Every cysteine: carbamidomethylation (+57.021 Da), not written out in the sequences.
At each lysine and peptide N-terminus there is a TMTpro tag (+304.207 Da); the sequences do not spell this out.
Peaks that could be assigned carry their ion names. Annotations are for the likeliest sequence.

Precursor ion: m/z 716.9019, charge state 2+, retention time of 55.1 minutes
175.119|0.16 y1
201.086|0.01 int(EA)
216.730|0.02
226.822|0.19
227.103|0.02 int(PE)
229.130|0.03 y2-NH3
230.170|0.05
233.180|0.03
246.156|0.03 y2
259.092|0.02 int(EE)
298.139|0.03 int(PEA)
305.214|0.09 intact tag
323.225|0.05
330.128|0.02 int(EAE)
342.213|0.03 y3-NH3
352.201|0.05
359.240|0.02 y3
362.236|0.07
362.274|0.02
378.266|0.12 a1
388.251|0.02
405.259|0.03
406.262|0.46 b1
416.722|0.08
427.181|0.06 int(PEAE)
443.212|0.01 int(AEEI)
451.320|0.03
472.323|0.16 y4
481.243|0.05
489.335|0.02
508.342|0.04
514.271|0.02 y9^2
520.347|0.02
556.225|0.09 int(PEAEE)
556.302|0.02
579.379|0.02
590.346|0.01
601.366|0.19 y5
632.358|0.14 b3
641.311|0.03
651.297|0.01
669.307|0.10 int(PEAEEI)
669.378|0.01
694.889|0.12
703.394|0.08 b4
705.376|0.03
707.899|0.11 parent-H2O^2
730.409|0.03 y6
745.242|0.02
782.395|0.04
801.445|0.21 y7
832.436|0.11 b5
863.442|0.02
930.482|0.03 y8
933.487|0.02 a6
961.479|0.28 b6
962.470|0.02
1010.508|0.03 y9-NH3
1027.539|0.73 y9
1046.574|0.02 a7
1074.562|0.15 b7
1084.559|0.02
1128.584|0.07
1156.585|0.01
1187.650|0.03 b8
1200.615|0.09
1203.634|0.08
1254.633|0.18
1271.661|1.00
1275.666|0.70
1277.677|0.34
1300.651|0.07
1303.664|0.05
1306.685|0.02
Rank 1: TPEAEEIIAR, firm, 99%
Modified residues: only the fixed ones | Formula: C56[13C]7H106N14[15N]2O21 | Monoisotopic mass: 1431.7894 Da | Cleavages seen: 9 of 9 | Order taken from the database: none

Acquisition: Protease: trypsin. Data acquired on Orbitrap Fusion Lumos.